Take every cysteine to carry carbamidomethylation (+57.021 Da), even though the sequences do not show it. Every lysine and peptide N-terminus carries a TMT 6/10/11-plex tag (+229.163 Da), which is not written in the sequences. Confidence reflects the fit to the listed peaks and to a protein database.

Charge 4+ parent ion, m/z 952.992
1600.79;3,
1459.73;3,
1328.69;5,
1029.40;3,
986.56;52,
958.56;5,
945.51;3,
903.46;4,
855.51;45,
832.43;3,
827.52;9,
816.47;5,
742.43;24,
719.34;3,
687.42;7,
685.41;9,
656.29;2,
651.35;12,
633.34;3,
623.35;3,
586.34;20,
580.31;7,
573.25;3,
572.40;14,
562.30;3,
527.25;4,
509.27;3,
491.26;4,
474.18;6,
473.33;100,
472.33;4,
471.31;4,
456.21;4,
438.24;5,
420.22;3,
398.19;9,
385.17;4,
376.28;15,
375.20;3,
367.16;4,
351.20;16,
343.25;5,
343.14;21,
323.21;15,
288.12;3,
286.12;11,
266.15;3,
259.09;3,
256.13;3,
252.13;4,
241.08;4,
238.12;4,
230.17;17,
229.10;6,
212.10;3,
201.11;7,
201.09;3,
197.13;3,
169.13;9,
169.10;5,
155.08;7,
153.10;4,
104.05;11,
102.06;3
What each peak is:
y1 +K	376.28
y2 +P	473.33
y3 +V	572.40
y4 +D	687.42
y5 +E	816.47
y6 +E	945.51
y13	1600.79
b1 +I	343.25
b2 +Q	471.31
b3 +D	586.34
b4 +V	685.41
b5 +G	742.43
b6 +L	855.51
b7 +M	986.56
b11	1328.69
b12 +M	1459.73
a6	827.52
a7	958.56
int. PG	155.08
int. AP	169.10
int. VP-CO	169.13
int. VP	197.13
int. EA	201.09
int. MP-CO	201.11
int. MP	229.10
int. PAS-H2O	238.12
int. EE-H2O	241.08
int. PGP	252.13
int. PAS	256.13
int. EE	259.09
int. PMG	286.12
int. ASE	288.12
int. PMGG	343.14
int. VPGP	351.20
int. PASE	385.17
int. PGPVS	438.24
int. PASEA	456.21
int. PMGGM	474.18
int. PGPVSA	509.27
int. PASEAA	527.25
int. PMGGMV	573.25
E immonium	102.06
M immonium	104.05
tag ion	230.17
Assignment: IQDVGLMPMGGMVPGPVSAAAPASEAAEEEDVPK
Match confidence: 90%
Alternatives: none close
Calculated monoisotopic mass: 3807.9139 Da
Matched intensity: 84%
Backbone bonds with an ion: 16 of 33
Protein: Large ribosomal subunit protein bL12m (Mrpl12, Q9DB15)
Protein's organism: Mus musculus
Measured neutral mass: 3807.939 Da
Stretches of unproven order: P8-G11, V13-A21, P22-E28

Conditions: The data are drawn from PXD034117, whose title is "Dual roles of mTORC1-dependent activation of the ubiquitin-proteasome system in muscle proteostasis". organism=Mus musculus. Recorded for this sample: material: skeletal muscle. Proteolytic enzyme: trypsin. Mass spectrometer used: Q Exactive HF.